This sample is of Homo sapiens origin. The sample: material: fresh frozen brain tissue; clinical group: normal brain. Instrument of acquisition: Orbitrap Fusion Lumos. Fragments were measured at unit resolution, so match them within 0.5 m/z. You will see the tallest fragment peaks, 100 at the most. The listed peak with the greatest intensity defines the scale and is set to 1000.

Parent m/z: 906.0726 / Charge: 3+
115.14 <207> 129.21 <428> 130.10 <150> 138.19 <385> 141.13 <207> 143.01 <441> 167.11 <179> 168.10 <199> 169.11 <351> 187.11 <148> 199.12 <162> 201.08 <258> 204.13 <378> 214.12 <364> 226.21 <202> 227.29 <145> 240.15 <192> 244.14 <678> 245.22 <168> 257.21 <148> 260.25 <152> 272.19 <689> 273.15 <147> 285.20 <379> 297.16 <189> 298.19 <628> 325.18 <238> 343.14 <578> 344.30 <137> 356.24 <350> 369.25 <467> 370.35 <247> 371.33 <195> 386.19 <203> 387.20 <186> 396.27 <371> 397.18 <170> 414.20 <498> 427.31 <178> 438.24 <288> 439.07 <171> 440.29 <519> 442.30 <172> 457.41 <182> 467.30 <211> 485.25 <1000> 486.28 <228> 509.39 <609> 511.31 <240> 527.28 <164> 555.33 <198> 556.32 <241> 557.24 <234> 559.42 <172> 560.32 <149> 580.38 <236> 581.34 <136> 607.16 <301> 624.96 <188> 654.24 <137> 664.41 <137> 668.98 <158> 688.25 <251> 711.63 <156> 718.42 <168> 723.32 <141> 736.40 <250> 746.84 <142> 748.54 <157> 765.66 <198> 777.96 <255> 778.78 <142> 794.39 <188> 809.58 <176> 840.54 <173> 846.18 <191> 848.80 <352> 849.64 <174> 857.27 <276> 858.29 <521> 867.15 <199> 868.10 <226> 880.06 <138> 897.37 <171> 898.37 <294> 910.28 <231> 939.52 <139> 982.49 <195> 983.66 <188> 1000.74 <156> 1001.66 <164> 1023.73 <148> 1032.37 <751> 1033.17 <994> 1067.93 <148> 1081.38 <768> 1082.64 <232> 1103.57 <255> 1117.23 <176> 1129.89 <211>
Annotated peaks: 143.01 is b2, 244.14 is y2, 272.19 is b3, 325.18 is b4-H2O, 343.14 is b4, 386.19 is a5, 414.20 is b5, 485.25 is b6, 486.28 is b6 iso1, 556.32 is b7, 688.25 is y6, 777.96 is y15²⁺, 794.39 is b18²⁺, 848.80 is y17²⁺, 982.49 is y9-H2O, 1032.37 is y20²⁺, 1081.38 is y21²⁺
Interpretation: AAEAAAAPAES[+79.9663]AAPAAGEEPSKEEGEPK - moderate or AAEAAAAPAESAAPAAGEEPS[+79.9663]KEEGEPK - very low
The peaks do not settle the modification site.
Protein match: Brain acid soluble protein 1 (BASP1, P80723) | Location: 122-149